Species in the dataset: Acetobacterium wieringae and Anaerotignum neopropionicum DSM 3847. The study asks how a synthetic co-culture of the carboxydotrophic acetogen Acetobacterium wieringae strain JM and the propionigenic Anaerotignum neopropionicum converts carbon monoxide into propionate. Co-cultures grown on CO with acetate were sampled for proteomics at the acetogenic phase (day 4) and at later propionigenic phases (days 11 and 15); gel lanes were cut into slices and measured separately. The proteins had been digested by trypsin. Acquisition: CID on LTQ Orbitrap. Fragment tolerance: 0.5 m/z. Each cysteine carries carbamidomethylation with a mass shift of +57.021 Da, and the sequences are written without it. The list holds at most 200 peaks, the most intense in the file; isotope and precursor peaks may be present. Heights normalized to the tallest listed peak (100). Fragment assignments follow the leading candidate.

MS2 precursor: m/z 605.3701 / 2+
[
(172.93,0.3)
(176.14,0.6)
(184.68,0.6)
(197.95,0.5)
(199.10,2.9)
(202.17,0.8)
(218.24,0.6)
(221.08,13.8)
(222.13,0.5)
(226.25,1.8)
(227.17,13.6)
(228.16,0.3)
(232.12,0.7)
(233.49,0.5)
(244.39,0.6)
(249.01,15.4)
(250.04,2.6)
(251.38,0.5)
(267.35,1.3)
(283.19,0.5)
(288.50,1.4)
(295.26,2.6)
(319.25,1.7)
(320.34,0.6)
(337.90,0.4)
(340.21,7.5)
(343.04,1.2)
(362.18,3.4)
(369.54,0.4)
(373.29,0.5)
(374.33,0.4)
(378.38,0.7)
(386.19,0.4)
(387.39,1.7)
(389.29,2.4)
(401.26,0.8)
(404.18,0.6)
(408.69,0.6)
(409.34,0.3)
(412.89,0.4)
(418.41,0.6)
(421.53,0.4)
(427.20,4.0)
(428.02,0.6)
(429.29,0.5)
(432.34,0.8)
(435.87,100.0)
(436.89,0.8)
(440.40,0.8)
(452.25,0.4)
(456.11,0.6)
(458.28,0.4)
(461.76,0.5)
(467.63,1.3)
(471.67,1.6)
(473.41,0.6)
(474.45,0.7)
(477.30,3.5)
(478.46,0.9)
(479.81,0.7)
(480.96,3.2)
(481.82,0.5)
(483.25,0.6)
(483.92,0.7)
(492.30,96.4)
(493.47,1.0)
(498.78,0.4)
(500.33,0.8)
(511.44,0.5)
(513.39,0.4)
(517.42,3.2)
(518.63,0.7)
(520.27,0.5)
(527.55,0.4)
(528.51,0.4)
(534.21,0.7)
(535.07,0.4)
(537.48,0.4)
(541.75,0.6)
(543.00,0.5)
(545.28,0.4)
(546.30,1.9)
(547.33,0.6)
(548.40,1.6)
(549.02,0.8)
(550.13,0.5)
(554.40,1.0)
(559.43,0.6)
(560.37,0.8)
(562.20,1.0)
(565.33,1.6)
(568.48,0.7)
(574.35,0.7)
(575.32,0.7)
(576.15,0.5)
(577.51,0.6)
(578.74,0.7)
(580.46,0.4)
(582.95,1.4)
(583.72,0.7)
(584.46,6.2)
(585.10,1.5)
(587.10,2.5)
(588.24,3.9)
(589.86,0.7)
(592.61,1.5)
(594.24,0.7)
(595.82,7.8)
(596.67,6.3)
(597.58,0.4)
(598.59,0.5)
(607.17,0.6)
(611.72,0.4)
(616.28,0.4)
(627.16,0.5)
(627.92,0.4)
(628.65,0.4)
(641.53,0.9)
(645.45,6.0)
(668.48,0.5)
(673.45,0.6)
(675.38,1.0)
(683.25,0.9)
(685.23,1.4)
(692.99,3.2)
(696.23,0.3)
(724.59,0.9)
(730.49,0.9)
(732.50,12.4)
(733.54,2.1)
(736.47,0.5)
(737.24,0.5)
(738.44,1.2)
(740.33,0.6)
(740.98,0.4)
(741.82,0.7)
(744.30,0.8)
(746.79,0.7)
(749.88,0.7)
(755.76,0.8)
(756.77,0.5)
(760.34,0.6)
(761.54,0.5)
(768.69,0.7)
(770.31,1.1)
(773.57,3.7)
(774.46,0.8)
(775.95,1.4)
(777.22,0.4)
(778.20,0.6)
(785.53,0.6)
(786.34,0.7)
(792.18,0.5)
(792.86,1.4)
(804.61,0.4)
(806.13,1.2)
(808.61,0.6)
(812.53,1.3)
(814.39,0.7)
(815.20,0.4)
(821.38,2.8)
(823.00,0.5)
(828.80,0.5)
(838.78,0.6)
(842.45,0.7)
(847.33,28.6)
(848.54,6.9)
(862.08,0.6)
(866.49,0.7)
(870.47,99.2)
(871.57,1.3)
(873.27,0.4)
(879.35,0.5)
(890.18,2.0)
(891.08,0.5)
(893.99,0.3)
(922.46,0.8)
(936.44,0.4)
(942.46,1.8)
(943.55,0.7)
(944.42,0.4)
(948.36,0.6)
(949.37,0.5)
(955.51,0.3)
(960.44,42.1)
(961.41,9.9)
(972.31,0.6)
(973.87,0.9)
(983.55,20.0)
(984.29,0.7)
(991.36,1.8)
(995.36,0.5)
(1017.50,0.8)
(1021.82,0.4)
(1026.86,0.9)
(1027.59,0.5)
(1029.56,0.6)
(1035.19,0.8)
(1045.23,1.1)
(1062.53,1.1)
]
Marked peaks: a(2) = 199.10, b(2) = 227.17, b(3) = 340.21, y(3) = 389.29, y(7)++ = 435.87, y(8)++ = 492.30, y(4) = 517.42, y(5) = 645.45, y(6) = 773.57, y(6) isotope = 774.46, b(7) = 821.38, y(7) = 870.47, y(7) isotope = 871.57, y(8) = 983.55
Possible sequences: {"LILPQQQTIR": "very high"}
Molecular formula: C54H96N16O15
Precursor mass error: +1.3 ppm
Intensity explained: 55%
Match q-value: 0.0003
Neutral mass: 1208.726 Da